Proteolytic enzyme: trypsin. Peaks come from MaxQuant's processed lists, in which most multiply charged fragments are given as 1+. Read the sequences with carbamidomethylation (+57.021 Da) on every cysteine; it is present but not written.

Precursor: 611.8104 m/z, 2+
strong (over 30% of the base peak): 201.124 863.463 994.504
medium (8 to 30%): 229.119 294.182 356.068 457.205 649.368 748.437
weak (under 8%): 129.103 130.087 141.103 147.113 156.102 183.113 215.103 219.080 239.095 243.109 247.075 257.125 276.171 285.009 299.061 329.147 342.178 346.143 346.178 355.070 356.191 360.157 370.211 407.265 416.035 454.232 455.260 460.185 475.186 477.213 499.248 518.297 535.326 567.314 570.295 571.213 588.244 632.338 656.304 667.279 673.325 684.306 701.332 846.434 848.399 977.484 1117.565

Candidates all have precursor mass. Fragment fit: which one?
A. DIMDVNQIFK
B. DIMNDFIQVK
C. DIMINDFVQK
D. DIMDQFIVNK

Result: A, DIMDVNQIFK.

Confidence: 99%
Labelled peaks: 201.124 = a2 | 994.504 = y8 | 863.463 = y7 | 229.119 = b2 | 748.437 = y6 | 649.368 = y5 | 294.182 = y2 | 457.205 = int(DVNQ) | 243.109 = int(NQ) | 247.075 = int(MD) | 407.265 = y3 | 147.113 = y1 | 475.186 = b4 | 535.326 = y4 | 356.191 = int(NQI) | 977.484 = y8-NH3 | 342.178 = int(VNQ) | 518.297 = y4-NH3 | 460.185 = int(MDVN) | 632.338 = y5-NH3 | 130.087 = y1-NH3 | 846.434 = y7-NH3 | 219.080 = int(MD-CO) | 129.103 = y1-H2O | 329.147 = int(DVN) | 360.157 = b3 | 346.143 = int(MDV) | 455.260 = int(VNQI) | 215.103 = int(DV) | 276.171 = y2-H2O